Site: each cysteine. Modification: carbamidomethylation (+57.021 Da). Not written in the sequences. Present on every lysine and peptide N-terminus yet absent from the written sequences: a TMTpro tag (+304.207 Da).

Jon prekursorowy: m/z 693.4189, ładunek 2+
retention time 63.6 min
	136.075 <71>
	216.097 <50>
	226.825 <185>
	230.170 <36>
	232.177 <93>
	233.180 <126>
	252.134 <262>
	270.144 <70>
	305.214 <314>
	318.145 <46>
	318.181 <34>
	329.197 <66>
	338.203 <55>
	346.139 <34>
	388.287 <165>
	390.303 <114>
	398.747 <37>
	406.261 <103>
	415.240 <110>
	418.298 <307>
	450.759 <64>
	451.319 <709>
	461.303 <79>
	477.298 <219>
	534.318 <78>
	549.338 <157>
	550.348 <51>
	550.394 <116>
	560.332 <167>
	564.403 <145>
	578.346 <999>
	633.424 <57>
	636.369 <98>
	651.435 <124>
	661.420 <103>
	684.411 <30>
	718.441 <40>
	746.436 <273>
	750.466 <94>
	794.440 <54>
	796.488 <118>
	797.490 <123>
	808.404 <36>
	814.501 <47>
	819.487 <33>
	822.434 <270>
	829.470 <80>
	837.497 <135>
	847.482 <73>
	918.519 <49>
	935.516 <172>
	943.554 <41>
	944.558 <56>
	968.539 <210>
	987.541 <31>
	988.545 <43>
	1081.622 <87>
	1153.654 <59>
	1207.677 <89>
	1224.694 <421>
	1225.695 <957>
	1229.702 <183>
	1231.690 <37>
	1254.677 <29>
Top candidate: LMSGEIK (prob. 0.95)
Theoretical neutral mass: 1384.8245 Da | Error: -0.9 ppm | Share of listed intensity explained: 31% | Cleavages seen: 5 of 6 | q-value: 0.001 | Precursor neutral mass: 1384.823 Da
Identified fragments:
305.21  whole tag
390.30  a1+
418.30  b1+
451.32  y1+
549.34  b2+
564.40  y2+
636.37  b3+
684.41  precursor-H2O++
750.47  y4+
794.44  a5+
819.49  y5-H2O+
822.43  b5+
837.50  y5+
935.52  b6+
968.54  y6+

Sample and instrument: Digestion: trypsin. Acquisition was done on Orbitrap Fusion Lumos.